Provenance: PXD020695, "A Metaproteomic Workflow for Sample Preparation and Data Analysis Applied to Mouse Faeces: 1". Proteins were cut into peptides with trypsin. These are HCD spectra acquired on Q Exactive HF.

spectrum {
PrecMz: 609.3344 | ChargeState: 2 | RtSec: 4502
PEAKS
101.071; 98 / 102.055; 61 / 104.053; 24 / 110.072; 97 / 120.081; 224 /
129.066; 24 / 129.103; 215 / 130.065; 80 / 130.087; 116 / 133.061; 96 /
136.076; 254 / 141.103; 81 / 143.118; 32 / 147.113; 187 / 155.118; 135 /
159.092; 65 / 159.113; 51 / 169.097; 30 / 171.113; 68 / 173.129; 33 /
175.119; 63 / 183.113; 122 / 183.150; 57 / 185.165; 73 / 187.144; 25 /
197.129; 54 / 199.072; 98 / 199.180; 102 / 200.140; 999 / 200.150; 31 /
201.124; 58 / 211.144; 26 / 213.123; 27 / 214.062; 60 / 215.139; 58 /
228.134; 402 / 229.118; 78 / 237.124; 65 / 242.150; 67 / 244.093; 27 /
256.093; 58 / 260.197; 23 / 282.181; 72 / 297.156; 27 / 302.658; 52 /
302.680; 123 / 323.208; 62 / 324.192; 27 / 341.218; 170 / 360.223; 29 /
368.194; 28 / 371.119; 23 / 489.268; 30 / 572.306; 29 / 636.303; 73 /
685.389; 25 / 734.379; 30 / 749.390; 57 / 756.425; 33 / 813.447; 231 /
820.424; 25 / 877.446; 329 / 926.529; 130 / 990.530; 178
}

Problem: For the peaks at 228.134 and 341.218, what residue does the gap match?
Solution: Observed 113.084, residue mass 113.084, matched to leucine or isoleucine (L/I).

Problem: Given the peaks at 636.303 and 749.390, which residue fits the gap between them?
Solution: The difference is 113.087, which corresponds to leucine or isoleucine (L/I), residue mass 113.084.

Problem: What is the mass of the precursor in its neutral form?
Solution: Evaluating 2 × (m/z − 1.00728) gives 1216.654 Da.

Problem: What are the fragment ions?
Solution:
* 101.071 = int(GA-28)
* 102.055 = Imm-E
* 104.053 = Imm-M
* 129.066 = int(GA)
* 129.103 = y1-18
* 130.087 = y1-17
* 143.118 = int(LG-28)
* 147.113 = y1
* 171.113 = int(LG)
* 200.140 = a2
* 228.134 = b2
* 242.150 = int(LGA)
* 244.093 = int(EN)
* 323.208 = b3-18
* 324.192 = b3-17
* 341.218 = b3
* 360.223 = y3
* 489.268 = y4
* 572.306 = y5-64
* 636.303 = y5
* 685.389 = y6-64
* 749.390 = y6
* 756.425 = y7-64
* 813.447 = y8-64
* 820.424 = y7
* 877.446 = y8
* 926.529 = y9-64
* 990.530 = y9

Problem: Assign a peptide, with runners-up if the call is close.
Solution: NLLGALM(ox)ENVK
Estimated confidence: 99%

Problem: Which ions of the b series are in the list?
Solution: b2 and b3.

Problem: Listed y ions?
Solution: y1, y3, y4, y5, y6, y7, y8 and y9.